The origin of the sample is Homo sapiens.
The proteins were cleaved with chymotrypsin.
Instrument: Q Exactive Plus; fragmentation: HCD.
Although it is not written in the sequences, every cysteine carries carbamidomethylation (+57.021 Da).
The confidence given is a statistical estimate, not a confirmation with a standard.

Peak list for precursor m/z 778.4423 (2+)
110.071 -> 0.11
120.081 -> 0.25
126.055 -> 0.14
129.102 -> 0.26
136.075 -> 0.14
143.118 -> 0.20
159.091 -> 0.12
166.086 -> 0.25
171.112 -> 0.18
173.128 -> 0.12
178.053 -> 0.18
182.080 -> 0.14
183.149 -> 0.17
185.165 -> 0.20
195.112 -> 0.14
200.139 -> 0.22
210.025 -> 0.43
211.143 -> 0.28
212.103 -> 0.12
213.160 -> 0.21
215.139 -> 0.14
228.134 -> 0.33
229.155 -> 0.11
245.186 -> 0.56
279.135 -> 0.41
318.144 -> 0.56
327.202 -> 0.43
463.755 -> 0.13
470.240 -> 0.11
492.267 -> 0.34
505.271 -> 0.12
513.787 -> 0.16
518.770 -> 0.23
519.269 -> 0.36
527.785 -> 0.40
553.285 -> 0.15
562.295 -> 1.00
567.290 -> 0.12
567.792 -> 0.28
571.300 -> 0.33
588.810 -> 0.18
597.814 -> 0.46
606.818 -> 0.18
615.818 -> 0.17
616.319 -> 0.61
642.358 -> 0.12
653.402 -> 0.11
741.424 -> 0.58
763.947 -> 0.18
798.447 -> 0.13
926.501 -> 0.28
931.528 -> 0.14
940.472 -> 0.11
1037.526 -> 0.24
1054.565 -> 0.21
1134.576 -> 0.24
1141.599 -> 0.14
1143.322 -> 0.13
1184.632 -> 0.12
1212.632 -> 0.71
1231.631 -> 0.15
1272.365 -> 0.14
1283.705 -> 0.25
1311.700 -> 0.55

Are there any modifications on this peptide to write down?
No, none to report.

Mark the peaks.
245.186 → y2
642.358 → b6
741.424 → b7
798.447 → b8
926.501 → b9
463.755 → b9(2+)
492.267 → b10(2+)
1054.565 → b11
527.785 → b11(2+)
1141.599 → b12
571.300 → b12(2+)
1212.632 → b13
606.818 → b13(2+)
1311.700 → b14
519.269 → b11-NH3(2+)
562.295 → b12-H2O(2+)
597.814 → b13-H2O(2+)
1184.632 → a13
1283.705 → a14
143.118 → int. AV-CO
171.112 → int. AV
185.165 → int. LV-CO
213.160 → int. LV

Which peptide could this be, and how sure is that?
ATAERLVGQGASAVLL (99%)

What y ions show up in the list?
y2.

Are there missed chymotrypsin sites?
2, after L6 and L15.